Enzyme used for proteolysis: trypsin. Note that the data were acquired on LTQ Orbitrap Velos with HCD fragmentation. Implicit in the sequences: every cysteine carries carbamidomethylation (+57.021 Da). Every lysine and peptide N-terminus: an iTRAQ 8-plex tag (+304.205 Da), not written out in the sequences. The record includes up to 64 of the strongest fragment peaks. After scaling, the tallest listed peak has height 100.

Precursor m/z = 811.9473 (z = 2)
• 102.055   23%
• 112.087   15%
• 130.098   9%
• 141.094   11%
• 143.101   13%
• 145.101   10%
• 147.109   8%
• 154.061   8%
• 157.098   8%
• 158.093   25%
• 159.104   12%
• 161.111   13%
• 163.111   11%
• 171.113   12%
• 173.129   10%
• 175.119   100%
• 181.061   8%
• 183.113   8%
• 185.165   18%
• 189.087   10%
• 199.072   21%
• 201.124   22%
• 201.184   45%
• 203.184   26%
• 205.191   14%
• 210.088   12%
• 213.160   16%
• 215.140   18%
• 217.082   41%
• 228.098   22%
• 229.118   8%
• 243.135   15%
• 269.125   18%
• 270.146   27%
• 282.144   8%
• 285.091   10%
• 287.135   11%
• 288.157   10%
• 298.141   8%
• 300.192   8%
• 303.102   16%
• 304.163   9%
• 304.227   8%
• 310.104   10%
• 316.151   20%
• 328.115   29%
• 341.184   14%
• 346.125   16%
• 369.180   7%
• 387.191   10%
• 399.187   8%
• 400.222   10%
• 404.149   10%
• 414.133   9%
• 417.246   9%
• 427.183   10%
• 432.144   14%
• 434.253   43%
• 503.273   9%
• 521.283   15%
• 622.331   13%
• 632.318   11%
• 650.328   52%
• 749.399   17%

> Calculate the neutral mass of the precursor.
1621.880 Da, from (m/z − 1.00728) × 2.

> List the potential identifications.
1) ESEVASSLVLER: 99%

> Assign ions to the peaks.
175.119 y1 | 650.328 b3 | 434.253 b1 | 270.146 internal SSL-H2O | 158.093 y1-NH3 | 102.055 imm. E | 316.151 internal SEV | 749.399 b4 | 521.283 b2 | 112.087 imm. R-NH3 | 622.331 a3 | 632.318 b3-H2O | 287.135 y2-NH3 | 400.222 y3-NH3 | 387.191 internal SEVA | 288.157 internal SSL | 304.163 y2 | 503.273 b2-H2O | 417.246 y3 | 300.192 internal SLV | 298.141 internal SEV-H2O

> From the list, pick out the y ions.
y1, y2 and y3.

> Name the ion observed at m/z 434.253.
The peak at m/z 434.253 is assigned to b1, which represents the first residue (E), charge 1+.